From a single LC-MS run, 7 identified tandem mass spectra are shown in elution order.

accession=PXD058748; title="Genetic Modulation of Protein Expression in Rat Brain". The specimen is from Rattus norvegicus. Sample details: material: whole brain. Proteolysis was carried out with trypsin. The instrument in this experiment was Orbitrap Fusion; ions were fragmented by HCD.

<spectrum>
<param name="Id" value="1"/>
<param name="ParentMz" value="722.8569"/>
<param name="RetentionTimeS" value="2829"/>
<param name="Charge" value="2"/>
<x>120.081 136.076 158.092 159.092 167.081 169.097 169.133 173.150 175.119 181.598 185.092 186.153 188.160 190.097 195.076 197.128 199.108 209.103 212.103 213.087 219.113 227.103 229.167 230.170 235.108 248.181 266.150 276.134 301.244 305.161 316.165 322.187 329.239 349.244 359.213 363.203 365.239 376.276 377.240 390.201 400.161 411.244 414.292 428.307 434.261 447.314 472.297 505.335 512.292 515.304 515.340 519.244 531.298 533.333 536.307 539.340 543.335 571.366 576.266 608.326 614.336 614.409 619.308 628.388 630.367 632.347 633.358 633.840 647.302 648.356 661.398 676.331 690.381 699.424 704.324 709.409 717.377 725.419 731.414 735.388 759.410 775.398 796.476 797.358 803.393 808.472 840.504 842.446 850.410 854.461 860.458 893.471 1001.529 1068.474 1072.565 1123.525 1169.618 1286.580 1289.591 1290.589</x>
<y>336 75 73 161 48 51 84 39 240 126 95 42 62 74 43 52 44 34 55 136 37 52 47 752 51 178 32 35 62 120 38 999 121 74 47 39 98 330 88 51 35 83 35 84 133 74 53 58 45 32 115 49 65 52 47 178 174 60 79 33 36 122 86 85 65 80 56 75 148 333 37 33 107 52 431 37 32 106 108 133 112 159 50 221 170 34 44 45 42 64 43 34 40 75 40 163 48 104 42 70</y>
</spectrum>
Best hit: (+229.16)-FGVDSWSDFR [confident, 99%]
Ions assigned: [(120.081, "F immonium"), (158.092, "y(1)-NH3"), (159.092, "W immonium"), (175.119, "y(1)"), (230.170, "whole tag"), (305.161, "y(2)-NH3"), (322.187, "y(2)"), (349.244, "a(1)"), (377.240, "b(1)"), (434.261, "b(2)"), (505.335, "a(3)"), (533.333, "b(3)"), (648.356, "b(4)"), (717.377, "b(5)-H2O"), (735.388, "b(5)"), (797.358, "y(6)"), (1068.474, "y(9)"), (1123.525, "b(8)")]

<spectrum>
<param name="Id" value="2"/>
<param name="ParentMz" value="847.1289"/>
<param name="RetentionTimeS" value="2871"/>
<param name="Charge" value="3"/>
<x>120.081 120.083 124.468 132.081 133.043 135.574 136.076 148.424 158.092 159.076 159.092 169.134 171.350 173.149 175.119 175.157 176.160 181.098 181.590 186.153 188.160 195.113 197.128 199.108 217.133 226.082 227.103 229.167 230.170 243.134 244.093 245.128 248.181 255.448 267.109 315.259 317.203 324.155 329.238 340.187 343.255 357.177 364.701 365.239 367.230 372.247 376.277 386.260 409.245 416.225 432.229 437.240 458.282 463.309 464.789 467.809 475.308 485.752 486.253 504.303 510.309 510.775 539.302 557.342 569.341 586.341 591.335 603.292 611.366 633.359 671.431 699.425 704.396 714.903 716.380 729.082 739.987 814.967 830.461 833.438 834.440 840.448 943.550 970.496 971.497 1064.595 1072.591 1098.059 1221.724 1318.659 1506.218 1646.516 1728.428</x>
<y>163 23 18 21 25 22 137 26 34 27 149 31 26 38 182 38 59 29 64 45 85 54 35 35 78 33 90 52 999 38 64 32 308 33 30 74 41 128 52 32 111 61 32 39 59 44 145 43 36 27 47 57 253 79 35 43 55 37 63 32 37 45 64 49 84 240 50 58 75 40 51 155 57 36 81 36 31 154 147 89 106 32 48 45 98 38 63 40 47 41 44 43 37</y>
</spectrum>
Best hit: (+229.16)-IDQLMIEMDGTENK(+229.16)SK(+229.16) [confident, 99%]
Ions assigned: [(230.170, "whole tag"), (315.259, "a(1)"), (343.255, "b(1)"), (357.177, "int(DQL)"), (376.277, "y(1)"), (458.282, "b(2)"), (463.309, "y(2)"), (467.809, "y(4)++"), (586.341, "b(3)"), (611.366, "y(7)++"), (671.431, "a(4)"), (699.425, "b(4)"), (830.461, "b(5)"), (943.550, "b(6)"), (1072.591, "b(7)"), (1221.724, "y(7)"), (1318.659, "b(9)")]

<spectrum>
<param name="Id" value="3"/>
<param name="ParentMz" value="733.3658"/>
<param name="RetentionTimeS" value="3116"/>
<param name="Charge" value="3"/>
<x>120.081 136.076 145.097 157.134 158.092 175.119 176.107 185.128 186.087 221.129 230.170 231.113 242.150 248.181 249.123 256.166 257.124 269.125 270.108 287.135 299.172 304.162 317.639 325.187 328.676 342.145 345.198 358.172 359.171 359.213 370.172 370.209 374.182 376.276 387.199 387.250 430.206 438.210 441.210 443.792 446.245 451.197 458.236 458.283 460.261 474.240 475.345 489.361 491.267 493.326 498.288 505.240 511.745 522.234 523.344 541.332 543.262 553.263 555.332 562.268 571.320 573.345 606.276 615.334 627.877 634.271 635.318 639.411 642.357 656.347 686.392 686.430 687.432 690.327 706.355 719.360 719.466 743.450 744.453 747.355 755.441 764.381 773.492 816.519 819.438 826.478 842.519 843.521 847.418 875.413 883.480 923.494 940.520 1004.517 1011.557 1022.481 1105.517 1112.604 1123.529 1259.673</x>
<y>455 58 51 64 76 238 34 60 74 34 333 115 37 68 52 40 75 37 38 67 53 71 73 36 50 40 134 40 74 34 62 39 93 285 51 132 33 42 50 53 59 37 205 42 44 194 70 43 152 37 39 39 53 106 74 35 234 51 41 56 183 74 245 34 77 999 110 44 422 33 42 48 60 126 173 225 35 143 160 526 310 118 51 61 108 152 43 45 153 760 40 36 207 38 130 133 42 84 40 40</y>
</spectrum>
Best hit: (+229.16)-DEC(+57.02)LQFTANALALAM(+15.99)ER [confident, 99%]
Ions assigned: [(120.081, "F immonium"), (157.134, "int(AL-CO)"), (158.092, "y(1)-NH3"), (175.119, "y(1)"), (185.128, "int(AL)"), (186.087, "int(AN)"), (221.129, "int(FT-CO)"), (230.170, "whole tag"), (231.113, "int(FT-H2O)"), (242.150, "int(LQ)"), (249.123, "int(FT)"), (256.166, "int(ALA)"), (257.124, "int(ANA)"), (287.135, "y(2)-NH3"), (299.172, "int(NAL)"), (304.162, "y(2)"), (345.198, "b(1)"), (358.172, "int(TANA)"), (370.209, "int(ANAL)"), (387.199, "y(3)-CH4SO"), (446.245, "a(2)"), (451.197, "y(3)"), (458.236, "y(4)-CH4SO"), (474.240, "b(2)"), (522.234, "y(4)"), (571.320, "y(5)-CH4SO"), (606.276, "a(3)"), (634.271, "b(3)"), (635.318, "y(5)"), (642.357, "y(6)-CH4SO"), (706.355, "y(6)"), (719.360, "a(4)"), (747.355, "b(4)"), (755.441, "y(7)-CH4SO"), (819.438, "y(7)"), (826.478, "y(8)-CH4SO"), (847.418, "a(5)"), (875.413, "b(5)"), (940.520, "y(9)-CH4SO"), (1004.517, "y(9)"), (1011.557, "y(10)-CH4SO"), (1022.481, "b(6)"), (1105.517, "b(7)-H2O"), (1112.604, "y(11)-CH4SO"), (1123.529, "b(7)"), (1259.673, "y(12)-CH4SO")]
Probably co-isolated: (+229.16)-ETLLGVQEDVDEYVK(+229.16), 3+, precursor 732.40. Ions: y(1) 376.276, b(2) 460.261, y(2) 475.345, b(3) 573.345, b(4) 686.430, b(5) 743.450, b(6) 842.519

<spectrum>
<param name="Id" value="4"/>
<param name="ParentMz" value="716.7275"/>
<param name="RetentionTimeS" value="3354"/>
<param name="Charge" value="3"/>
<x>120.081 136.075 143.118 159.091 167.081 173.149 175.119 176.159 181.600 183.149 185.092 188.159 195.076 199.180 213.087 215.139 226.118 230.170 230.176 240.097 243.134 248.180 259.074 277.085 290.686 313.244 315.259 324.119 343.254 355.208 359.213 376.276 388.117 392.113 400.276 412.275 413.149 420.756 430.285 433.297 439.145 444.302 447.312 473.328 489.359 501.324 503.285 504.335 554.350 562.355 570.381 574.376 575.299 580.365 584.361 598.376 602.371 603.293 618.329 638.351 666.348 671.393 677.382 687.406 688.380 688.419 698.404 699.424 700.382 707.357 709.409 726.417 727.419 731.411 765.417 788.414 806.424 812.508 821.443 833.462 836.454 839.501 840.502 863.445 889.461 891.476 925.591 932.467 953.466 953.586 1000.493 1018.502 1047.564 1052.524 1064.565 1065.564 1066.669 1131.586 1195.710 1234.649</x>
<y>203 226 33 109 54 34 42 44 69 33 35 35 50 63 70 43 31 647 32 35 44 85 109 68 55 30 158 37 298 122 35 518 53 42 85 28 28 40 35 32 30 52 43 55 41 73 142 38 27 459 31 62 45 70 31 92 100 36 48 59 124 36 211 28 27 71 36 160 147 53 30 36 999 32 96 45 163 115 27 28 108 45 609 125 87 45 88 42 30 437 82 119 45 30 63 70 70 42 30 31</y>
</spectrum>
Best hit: (+229.16)-IGPTELLIEM(+15.99)EDWK(+229.16) [confident, 99%]
Ions assigned: [(159.091, "W immonium"), (215.139, "int(EL-CO)"), (230.170, "whole tag"), (243.134, "int(EL)"), (259.074, "int(EM(+15.99)-H2O)"), (277.085, "int(EM(+15.99))"), (315.259, "a(1)"), (343.254, "b(1)"), (376.276, "y(1)"), (392.113, "int(M(+15.99)ED)"), (400.276, "b(2)"), (562.355, "y(2)"), (570.381, "a(4)"), (580.365, "b(4)-H2O"), (598.376, "b(4)"), (677.382, "y(3)"), (699.424, "a(5)"), (709.409, "b(5)-H2O"), (727.419, "b(5)"), (788.414, "y(4)-H2O"), (806.424, "y(4)"), (812.508, "a(6)"), (840.502, "b(6)"), (889.461, "y(5)-CH4SO"), (925.591, "a(7)"), (953.466, "y(5)"), (953.586, "b(7)"), (1018.502, "y(6)-CH4SO"), (1066.669, "b(8)"), (1131.586, "y(7)-CH4SO"), (1195.710, "b(9)")]

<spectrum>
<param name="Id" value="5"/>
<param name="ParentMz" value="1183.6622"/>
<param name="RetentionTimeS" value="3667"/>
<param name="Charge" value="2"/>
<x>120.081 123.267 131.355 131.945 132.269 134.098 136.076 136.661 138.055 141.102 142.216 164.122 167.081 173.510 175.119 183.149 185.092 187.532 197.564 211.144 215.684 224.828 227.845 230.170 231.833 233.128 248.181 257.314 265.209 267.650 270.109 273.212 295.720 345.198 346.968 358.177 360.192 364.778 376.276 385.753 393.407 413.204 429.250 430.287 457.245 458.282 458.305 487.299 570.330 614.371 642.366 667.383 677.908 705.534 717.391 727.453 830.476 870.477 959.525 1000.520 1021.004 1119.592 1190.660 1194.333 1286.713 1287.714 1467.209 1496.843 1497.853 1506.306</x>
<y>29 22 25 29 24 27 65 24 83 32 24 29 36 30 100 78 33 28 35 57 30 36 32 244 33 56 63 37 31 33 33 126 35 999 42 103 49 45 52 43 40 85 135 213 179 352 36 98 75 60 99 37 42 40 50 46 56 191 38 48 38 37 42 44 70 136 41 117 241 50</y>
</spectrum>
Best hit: (+229.16)-DLPSLDPLPPYVLTEAQLR [confident, 99%]
Ions assigned: [(136.076, "Y immonium"), (167.081, "int(PS-H2O)"), (175.119, "y(1)"), (183.149, "int(LP-CO)"), (185.092, "int(PS)"), (211.144, "int(LP)"), (230.170, "whole tag"), (345.198, "b(1)"), (358.177, "int(PPY)"), (360.192, "int(PYV)"), (413.204, "int(PSLD)"), (430.287, "a(2)"), (457.245, "int(PPYV)"), (458.282, "b(2)"), (487.299, "y(4)"), (570.330, "int(PPYVL)"), (614.371, "a(4)"), (642.366, "b(4)"), (667.383, "int(PLPPYV)"), (717.391, "y(6)"), (830.476, "y(7)"), (870.477, "b(6)"), (1286.713, "y(11)"), (1496.843, "y(13)")]

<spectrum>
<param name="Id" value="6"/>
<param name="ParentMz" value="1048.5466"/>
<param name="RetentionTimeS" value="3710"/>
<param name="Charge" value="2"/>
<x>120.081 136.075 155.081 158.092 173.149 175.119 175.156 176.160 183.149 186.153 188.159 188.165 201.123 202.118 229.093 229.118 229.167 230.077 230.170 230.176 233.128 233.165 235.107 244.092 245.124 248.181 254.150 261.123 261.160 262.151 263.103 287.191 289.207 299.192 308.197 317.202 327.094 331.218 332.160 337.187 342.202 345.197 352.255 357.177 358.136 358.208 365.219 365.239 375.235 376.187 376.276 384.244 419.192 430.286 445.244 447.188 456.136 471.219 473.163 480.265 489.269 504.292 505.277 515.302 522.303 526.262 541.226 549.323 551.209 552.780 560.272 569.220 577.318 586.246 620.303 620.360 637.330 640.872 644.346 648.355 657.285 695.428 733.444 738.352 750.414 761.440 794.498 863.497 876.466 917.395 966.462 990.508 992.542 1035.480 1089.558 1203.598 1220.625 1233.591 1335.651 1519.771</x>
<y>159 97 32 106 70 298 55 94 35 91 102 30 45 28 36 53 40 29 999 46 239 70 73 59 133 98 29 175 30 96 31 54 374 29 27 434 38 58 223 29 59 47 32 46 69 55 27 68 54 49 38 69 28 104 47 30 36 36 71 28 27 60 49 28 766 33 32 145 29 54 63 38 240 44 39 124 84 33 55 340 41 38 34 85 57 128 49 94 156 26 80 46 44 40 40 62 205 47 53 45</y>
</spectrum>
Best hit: (+229.16)-SPYAIDNNELLDFLSR [confident, 99%]
Ions assigned: [(120.081, "F immonium"), (136.075, "Y immonium"), (158.092, "y(1)-NH3"), (175.119, "y(1)"), (201.123, "int(LS)"), (229.093, "int(NN)"), (229.118, "int(ID)"), (230.077, "int(DN)"), (230.170, "whole tag"), (233.128, "int(PY-CO)"), (233.165, "int(FL-CO)"), (235.107, "int(YA)"), (244.092, "int(NE)"), (245.124, "y(2)-NH3"), (261.123, "int(PY)"), (261.160, "int(FL)"), (262.151, "y(2)"), (263.103, "int(DF)"), (289.207, "a(1)"), (317.202, "b(1)"), (332.160, "int(PYA)"), (342.202, "int(LLD)"), (357.177, "int(NEL)"), (358.136, "int(NNE)"), (358.208, "y(3)-NH3"), (375.235, "y(3)"), (376.187, "int(LDF)"), (445.244, "int(PYAI)"), (471.219, "int(NNEL)"), (473.163, "int(DNNE)"), (489.269, "int(LLDF)"), (504.292, "y(4)-H2O"), (505.277, "y(4)-NH3"), (522.303, "y(4)"), (549.323, "a(3)"), (560.272, "int(PYAID)"), (577.318, "b(3)"), (620.303, "y(5)-NH3"), (620.360, "a(4)"), (637.330, "y(5)"), (648.355, "b(4)"), (733.444, "a(5)"), (750.414, "y(6)"), (761.440, "b(5)"), (863.497, "y(7)"), (876.466, "b(6)"), (990.508, "b(7)"), (992.542, "y(8)"), (1089.558, "y(9)-NH3"), (1203.598, "y(10)-NH3"), (1220.625, "y(10)"), (1233.591, "b(9)"), (1335.651, "y(11)"), (1519.771, "y(13)")]

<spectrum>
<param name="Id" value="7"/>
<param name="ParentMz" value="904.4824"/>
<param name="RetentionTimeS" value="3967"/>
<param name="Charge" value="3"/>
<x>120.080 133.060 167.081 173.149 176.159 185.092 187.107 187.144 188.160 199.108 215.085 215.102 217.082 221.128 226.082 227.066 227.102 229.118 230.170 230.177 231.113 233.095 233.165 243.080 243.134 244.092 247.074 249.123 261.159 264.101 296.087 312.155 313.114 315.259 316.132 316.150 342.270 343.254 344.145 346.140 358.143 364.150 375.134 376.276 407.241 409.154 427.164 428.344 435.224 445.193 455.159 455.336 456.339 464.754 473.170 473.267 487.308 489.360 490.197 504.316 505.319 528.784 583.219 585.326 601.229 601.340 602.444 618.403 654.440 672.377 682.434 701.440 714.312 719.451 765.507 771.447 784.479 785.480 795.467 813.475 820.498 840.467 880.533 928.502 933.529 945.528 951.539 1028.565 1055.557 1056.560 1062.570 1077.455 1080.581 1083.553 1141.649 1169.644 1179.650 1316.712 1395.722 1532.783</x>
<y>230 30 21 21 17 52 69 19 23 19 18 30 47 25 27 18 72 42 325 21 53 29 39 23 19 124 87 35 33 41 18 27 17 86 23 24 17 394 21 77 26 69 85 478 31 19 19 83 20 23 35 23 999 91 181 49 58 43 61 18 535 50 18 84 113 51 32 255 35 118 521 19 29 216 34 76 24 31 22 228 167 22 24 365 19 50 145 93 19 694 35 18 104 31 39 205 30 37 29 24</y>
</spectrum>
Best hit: (+229.16)-LIPEMDQIFTDVEMTTLEK(+229.16) [confident, 99%]
Ions assigned: [(120.080, "F immonium"), (187.107, "int(DV-CO)"), (199.108, "int(PE-CO)"), (215.085, "int(MT-H2O)"), (215.102, "int(DV)"), (217.082, "int(TD)"), (221.128, "int(FT-CO)"), (227.102, "int(PE)"), (229.118, "int(VE)"), (230.170, "whole tag"), (231.113, "int(FT-H2O)"), (233.095, "int(MT)"), (233.165, "int(IF-CO)"), (243.134, "int(LE)"), (244.092, "int(DQ)"), (247.074, "int(MD)"), (249.123, "int(FT)"), (261.159, "int(IF)"), (315.259, "a(1)"), (316.150, "int(TDV)"), (343.254, "b(1)"), (344.145, "int(DVE)"), (346.140, "int(FTD-H2O)"), (358.143, "int(PEM)"), (364.150, "int(FTD)"), (375.134, "int(MDQ)"), (376.276, "y(1)"), (428.344, "a(2)"), (445.193, "int(TDVE)"), (456.339, "b(2)"), (473.170, "int(PEMD)"), (487.308, "y(2)-H2O"), (505.319, "y(2)"), (601.229, "int(PEMDQ)"), (618.403, "y(3)"), (654.440, "a(4)"), (682.434, "b(4)"), (701.440, "y(4)-H2O"), (714.312, "int(PEMDQI)"), (719.451, "y(4)"), (785.480, "a(5)"), (795.467, "b(5)-H2O"), (813.475, "b(5)"), (820.498, "y(5)"), (928.502, "b(6)"), (933.529, "y(6)-H2O"), (951.539, "y(6)"), (1028.565, "a(7)"), (1056.560, "b(7)"), (1062.570, "y(7)-H2O"), (1080.581, "y(7)"), (1141.649, "a(8)"), (1169.644, "b(8)"), (1179.650, "y(8)"), (1316.712, "b(9)"), (1395.722, "y(10)"), (1532.783, "b(11)")]